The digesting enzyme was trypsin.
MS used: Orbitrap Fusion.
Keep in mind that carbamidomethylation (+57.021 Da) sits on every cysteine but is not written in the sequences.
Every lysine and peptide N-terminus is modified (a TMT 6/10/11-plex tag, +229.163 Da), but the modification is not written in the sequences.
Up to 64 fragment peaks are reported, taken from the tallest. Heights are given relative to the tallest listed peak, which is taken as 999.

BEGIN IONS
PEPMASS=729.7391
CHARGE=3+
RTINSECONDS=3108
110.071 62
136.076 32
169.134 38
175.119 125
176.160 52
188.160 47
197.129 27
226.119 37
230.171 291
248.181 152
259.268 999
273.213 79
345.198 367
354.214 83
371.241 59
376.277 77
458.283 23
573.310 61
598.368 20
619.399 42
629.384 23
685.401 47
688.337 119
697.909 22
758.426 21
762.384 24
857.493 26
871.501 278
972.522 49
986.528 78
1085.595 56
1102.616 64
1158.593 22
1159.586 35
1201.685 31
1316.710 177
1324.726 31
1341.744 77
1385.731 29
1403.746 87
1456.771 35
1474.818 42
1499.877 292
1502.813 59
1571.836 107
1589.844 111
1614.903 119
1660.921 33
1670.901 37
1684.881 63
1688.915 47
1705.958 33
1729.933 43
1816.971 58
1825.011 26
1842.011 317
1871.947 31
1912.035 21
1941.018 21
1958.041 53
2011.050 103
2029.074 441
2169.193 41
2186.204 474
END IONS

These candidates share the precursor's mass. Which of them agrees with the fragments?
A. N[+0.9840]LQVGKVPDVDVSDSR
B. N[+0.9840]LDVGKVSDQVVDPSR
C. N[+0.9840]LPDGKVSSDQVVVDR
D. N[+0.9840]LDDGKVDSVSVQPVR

D

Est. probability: 99%
Ions assigned: b1 (345.198), y12 (1499.877), whole tag (230.171), y8 (871.501), b8 (1316.710), y1 (175.119), b4 (688.337), y13 (1614.903), b11 (1589.844), b11-H2O (1571.836), b9 (1403.746), y3-NH3 (354.214), y9 (986.528), b6 (1102.616), b3 (573.310), b10 (1502.813), y3 (371.241), b13 (1816.971), y10 (1085.595), y6 (685.401), b12 (1688.915), y14 (1729.933), a10 (1474.818), b12-H2O (1670.901), a12 (1660.921), b7 (1201.685), b9-H2O (1385.731), y15-H2O (1825.011), internal DGKV (629.384), b2 (458.283), y5 (598.368)